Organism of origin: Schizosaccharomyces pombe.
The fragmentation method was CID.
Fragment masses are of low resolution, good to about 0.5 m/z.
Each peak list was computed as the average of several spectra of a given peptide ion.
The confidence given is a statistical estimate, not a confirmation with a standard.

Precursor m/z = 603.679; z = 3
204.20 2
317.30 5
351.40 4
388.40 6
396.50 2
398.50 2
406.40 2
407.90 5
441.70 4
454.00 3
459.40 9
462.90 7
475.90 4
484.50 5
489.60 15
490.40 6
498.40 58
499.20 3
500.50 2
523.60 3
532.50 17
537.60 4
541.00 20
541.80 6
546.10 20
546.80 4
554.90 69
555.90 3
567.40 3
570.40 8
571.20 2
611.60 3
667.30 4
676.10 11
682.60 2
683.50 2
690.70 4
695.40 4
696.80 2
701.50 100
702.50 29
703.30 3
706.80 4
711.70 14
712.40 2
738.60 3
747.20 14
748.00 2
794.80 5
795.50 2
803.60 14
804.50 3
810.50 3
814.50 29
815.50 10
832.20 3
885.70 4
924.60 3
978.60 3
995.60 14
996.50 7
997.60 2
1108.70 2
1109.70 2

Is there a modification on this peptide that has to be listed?
No, none to report.

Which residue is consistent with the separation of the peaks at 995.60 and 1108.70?
A gap of 113.10 fits leucine or isoleucine (L/I), residue mass 113.08.

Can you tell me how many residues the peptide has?
17 amino acid residues.

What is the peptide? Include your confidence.
QRIPLSDNAIIEAALGK
Confidence: 0.99
Runners-up: none

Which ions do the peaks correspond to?
701.50 y7; 554.90 b10^2+; 498.40 b9^2+; 702.50 y7 13C; 814.50 y8; 546.10 b10-H2O^2+; 489.60 b9-H2O^2+; 995.60 b9; 711.70 b13^2+; 747.20 b14^2+; 803.60 b15^2+; 676.10 b12^2+; 815.50 y8 13C; 459.40 y5; 570.40 y6-H2O; 462.90 b8^2+; 996.50 b9 13C; 388.40 y4; 407.90 y8^2+; 317.30 y3; 885.70 y9; 695.40 b6; 810.50 b7; 978.60 b9-NH3; 924.60 b8; 611.60 b11^2+; 1108.70 b10; 683.50 y7-H2O; 1109.70 b10 13C; 204.20 y2

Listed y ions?
y2, y3, y4, y5, y7, y8 and y9.

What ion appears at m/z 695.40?
mz=695.40; ion=b6; description=the first 6 residues (QRIPLS), charge 1+